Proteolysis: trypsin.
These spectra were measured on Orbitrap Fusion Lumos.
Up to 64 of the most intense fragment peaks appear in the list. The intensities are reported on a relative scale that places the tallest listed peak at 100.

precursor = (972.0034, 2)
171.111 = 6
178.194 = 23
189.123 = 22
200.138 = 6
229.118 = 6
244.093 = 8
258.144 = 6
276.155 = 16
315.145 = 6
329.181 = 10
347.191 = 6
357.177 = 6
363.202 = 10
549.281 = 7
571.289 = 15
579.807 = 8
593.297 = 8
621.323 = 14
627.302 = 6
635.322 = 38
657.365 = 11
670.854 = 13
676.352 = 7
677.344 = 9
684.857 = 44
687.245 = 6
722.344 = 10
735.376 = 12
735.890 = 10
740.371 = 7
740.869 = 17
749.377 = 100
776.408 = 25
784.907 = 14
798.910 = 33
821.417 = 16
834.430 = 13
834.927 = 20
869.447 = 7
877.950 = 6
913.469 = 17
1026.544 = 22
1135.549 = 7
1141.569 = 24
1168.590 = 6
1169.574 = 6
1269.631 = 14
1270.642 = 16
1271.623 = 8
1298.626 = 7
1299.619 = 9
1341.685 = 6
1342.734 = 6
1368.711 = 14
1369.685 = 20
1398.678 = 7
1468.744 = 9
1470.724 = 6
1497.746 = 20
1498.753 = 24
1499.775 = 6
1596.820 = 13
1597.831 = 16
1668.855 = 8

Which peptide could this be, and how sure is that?
KAYWQVHLDQVEVASGL
Probability correct: 0.99

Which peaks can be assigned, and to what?
171.111 y2-H2O; 189.123 y2; 200.138 b2; 229.118 int. LD; 244.093 int. DQ; 258.144 y3-H2O; 276.155 y3; 315.145 int. WQ; 329.181 y4-H2O; 347.191 y4; 357.177 int. LDQ; 363.202 b3; 549.281 b4; 571.289 b9 2+; 635.322 b10 2+; 676.352 b11-NH3 2+; 677.344 b5; 684.857 b11 2+; 740.371 b12-H2O 2+; 740.869 b12-NH3 2+; 749.377 b12 2+; 776.408 b6; 798.910 b13 2+; 834.430 b14 2+; 834.927 b14 2+ isotope; 877.950 b15 2+; 913.469 b7; 1026.544 b8; 1141.569 b9; 1269.631 b10; 1270.642 b10 isotope; 1368.711 b11; 1497.746 b12; 1498.753 b12 isotope; 1596.820 b13; 1597.831 b13 isotope

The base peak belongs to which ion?
Peak at m/z 749.377, assigned b12 2+: the first 12 residues (KAYWQVHLDQVE), charge 2+.

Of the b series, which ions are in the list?
b2, b3, b4, b5, b6, b7, b8, b9, b10, b11, b12, b13, b14 and b15.

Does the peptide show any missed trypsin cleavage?
n = 1; after K1.